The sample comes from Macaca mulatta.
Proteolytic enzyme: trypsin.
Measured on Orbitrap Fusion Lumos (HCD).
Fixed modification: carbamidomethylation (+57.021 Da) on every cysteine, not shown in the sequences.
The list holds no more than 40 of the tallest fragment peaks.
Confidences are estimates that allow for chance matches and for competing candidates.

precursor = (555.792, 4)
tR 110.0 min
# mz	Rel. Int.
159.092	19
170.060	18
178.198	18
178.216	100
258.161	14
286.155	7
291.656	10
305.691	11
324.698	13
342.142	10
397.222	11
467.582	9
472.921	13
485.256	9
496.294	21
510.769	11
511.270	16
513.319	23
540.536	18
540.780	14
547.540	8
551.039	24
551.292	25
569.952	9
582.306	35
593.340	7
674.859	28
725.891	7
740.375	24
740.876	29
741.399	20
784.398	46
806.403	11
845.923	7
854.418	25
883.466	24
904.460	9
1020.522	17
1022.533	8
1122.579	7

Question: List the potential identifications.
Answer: WVKVPMMSLQHVTTPYFR
Estimated probability: 99%
Not ruled out: none found

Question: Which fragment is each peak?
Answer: 159.092 imm W | 258.161 a2 | 286.155 b2 | 291.656 y4²⁺ | 305.691 b5²⁺ | 397.222 b3-NH3 | 485.256 y3 | 496.294 b4-NH3 | 510.769 y8²⁺ | 513.319 b4 | 551.292 parent-H2O⁴⁺ | 569.952 y14³⁺ | 582.306 y4 | 593.340 b5-NH3 | 674.859 y11²⁺ | 740.375 y12²⁺ | 740.876 y12²⁺ iso1 | 741.399 b6 | 784.398 y6 | 845.923 y14-NH3²⁺ | 854.418 y14²⁺ | 883.466 y7 | 1020.522 y8